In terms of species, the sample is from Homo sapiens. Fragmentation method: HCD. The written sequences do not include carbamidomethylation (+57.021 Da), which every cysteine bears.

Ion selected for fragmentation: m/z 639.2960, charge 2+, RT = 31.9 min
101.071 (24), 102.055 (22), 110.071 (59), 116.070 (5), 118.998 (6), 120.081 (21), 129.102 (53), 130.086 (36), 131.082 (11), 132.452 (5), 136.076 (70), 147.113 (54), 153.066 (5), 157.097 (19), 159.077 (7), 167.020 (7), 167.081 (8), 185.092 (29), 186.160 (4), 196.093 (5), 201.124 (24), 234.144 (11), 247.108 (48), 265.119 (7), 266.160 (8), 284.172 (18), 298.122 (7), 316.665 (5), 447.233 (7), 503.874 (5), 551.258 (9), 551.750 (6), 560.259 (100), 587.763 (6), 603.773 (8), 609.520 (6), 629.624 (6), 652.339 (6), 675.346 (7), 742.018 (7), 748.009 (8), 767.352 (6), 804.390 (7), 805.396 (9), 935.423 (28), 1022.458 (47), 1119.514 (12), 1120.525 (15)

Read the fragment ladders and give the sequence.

Converting the precursor at m/z 639.2960 (2+) to neutral mass gives 1276.577 Da.

y ladder, starting at 19.018 for water plus a proton, read from the C-terminus:
y1 147.113: +128.095 = K
y2 284.172: +137.059 = H
y3 447.233: +163.061 = Y
y5 675.346: +228.113 = possibly D + L/I, or E + V, or M + P (order not shown)
y6 804.390: +129.044 = E
y7 935.423: +131.033 = M
y8 1022.458: +87.035 = S
y9 1119.514: +97.056 = P
Going from the last y ion to the whole peptide (MH+): 158.07 = possibly A + S, or G + T (order not shown)

Combined: [158.07 Da]PSME[228.113 Da]YHK. These steps give only the mass of each gap.

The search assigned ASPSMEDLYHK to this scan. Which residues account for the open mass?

158.07 = AS (calculated 158.069)
228.113 = DL (calculated 228.111)
Whole peptide: calculated 1276.576 Da, measured 1276.577.

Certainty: 99%
Fragment ions:
102.06 → E immonium
110.07 → H immonium
129.10 → y1-H2O+
130.09 → y1-NH3+
131.08 → a2+
136.08 → Y immonium
147.11 → y1+
157.10 → internal SP-CO
159.08 → b2+
167.08 → internal SP-H2O
185.09 → internal SP
266.16 → y2-H2O+
284.17 → y2+
447.23 → y3+
551.26 → y9-H2O++
551.75 → y9-NH3++
560.26 → y9++
603.77 → y10++
675.35 → y5+
804.39 → y6+
935.42 → y7+
1022.46 → y8+
1119.51 → y9+
1120.53 → y9+ isotope